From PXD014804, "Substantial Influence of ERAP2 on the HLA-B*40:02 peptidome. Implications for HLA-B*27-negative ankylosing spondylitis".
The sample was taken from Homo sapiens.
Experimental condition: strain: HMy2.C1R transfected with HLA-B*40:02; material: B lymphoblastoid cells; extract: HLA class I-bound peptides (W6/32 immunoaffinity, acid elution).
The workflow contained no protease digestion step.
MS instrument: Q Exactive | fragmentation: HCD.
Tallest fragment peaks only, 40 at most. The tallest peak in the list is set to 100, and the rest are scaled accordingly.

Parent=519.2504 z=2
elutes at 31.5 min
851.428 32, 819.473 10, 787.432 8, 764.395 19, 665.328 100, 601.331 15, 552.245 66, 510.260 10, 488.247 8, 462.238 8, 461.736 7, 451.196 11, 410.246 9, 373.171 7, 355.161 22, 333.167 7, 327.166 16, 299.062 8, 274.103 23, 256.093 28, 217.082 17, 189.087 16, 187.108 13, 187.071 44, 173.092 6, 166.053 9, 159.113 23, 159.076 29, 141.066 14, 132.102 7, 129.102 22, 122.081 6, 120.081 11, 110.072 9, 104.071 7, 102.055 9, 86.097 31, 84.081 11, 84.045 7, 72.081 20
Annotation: 166.053 y1 +M(+15.99), 451.196 y3 +RE, 552.245 y4 +T, 665.328 y5 +I, 333.167 y5^2+, 764.395 y6 +V, 851.428 y7 +S, 187.071 b2 +GE, 274.103 b3 +S, 373.171 b4 +V, 488.247 y4-CH4SO, 601.331 y5-CH4SO, 787.432 y7-CH4SO, 256.093 b3-H2O, 355.161 b4-H2O, 159.076 a2, 159.113 internal-SV-CO, 187.108 internal-SV, 189.087 internal-ES-CO, 217.082 internal-ES, 72.081 immonium V, 84.045 immonium E-H2O, 86.097 immonium L/I, 102.055 immonium E
What it could be:
* GESVITREM(+15.99), probability 99%
Modifications: oxidation on M9 | Molecular formula: C41H72N12O17S | Calculated mass: 1036.4859 Da | Mass error: +0.3 ppm | Matched intensity: 78% | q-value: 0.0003 | Protein: Importin subunit alpha-7 (KPNA6, O60684) | Observed mass: 1036.486 Da | Residues whose order the peaks leave open: G1-E2, R7-E8